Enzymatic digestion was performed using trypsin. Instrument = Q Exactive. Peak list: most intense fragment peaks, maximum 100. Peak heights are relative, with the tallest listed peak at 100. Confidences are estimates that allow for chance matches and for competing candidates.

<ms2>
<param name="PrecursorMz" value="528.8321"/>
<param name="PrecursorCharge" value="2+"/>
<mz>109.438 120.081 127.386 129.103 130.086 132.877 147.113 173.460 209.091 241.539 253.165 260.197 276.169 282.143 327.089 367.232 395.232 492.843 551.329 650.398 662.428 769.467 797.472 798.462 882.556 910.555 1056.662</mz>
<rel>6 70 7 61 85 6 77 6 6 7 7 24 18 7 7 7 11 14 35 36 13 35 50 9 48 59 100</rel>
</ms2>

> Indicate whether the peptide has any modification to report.
Yes. What should be reported: cyclisation to pyroglutamate on the N-terminus.

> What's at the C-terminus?
K = lysine.

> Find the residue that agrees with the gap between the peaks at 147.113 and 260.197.
A residue mass of 113.084, that of leucine or isoleucine (L/I), matches the observed gap of 113.084.

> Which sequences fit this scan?
(pyro)-QGIIRVFLK (0.99)

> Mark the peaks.
120.081 → immonium F
129.103 → y1-18
130.086 → y1-17
147.113 → y1
260.197 → y2
276.169 → b5(2+)
282.143 → b3
367.232 → a4
395.232 → b4
551.329 → b5
650.398 → b6
662.428 → y5
797.472 → b7
882.556 → a8
910.555 → b8
1056.662 → p

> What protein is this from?
Small ribosomal subunit protein uS8 (rpsH, P12879), residues 57 to 65.

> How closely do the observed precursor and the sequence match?
With a calculated m/z of 528.8319, the error comes to +0.5 ppm.

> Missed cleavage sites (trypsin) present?
Missed sites: 1, after R5.

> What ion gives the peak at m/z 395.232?
m/z 395.232 corresponds to b4, i.e. the first 4 residues (QGII), charge 1+.